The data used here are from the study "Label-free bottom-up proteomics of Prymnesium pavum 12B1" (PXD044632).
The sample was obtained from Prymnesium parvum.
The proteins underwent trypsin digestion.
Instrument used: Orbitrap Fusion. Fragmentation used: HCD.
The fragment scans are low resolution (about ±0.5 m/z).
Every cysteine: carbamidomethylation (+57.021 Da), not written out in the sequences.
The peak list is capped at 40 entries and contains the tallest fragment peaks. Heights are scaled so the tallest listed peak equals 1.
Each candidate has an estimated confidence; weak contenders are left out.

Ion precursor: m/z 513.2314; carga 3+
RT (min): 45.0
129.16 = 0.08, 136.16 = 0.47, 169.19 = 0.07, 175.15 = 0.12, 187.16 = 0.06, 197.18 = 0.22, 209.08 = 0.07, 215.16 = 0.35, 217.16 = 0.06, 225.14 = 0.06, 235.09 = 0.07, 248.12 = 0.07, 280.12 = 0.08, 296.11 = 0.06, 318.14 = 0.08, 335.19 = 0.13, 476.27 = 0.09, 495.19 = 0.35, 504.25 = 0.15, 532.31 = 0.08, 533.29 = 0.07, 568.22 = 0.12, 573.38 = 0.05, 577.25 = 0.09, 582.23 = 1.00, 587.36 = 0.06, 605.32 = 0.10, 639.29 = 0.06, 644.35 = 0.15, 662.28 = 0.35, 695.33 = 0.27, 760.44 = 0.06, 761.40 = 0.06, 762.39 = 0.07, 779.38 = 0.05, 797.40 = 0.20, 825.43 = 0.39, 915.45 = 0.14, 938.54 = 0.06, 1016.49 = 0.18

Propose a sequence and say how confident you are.
ELAAHTGYLSCCR [high]

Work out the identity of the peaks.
{"imm(Y)": 136.16, "y1": 175.15, "a2": 215.16, "b2-H2O": 225.14, "y3^2": 248.12, "b3-H2O": 296.11, "y2-NH3": 318.14, "y2": 335.19, "y3": 495.19, "b5-H2O": 504.25, "y9-H2O^2": 568.22, "y9^2": 577.25, "y4": 582.23, "b6-H2O": 605.32, "y11-H2O^2": 639.29, "y5": 695.33, "b8-H2O": 825.43, "y7": 915.45, "b9-H2O": 938.54, "y8": 1016.49}

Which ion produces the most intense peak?
What appears at m/z 582.23 is y4, namely the last 4 residues (SCCR), charge 1+.